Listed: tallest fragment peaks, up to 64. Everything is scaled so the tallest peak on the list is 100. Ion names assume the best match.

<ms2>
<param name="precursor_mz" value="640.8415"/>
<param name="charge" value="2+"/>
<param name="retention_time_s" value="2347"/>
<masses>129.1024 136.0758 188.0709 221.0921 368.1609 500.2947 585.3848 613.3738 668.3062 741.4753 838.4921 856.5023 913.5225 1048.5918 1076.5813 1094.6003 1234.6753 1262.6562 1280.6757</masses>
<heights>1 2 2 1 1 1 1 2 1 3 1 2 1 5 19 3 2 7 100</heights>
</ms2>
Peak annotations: y2 +YW = 368.1609; y5 +KDG = 668.3062; b4 = 500.2947; b5 +I = 613.3738; b6 +K = 741.4753; b7 +D = 856.5023; b8 +G = 913.5225; b9 +Y = 1076.5813; b7-18 = 838.4921; a5 = 585.3848; a9 = 1048.5918; precursor = 1280.6757; Y immonium = 136.0758
Matches:
1) RTNKIKDGYW	almost certain
Chemical formula: C58H89N17O16
Monoisotopic mass: 1279.6673 Da
Precursor mass error: +0.9 ppm
Explained intensity: 89%
Bond coverage: 6 of 9
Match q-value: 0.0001
From protein: Phospholipid-transporting ATPase ABCA1 (ABCA1, O95477)
Order not fixed by the main ion series: R1-K4

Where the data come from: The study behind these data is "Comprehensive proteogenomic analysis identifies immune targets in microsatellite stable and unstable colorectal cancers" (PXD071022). Sample: Homo sapiens. Recorded for this sample: material: primary tumor tissue (colon); clinical group: colorectal adenocarcinoma; extract: HLA class I peptides (W6/32 immunoprecipitation). Undigested sample; no protease applied. Acquisition instrument: Orbitrap Ascend.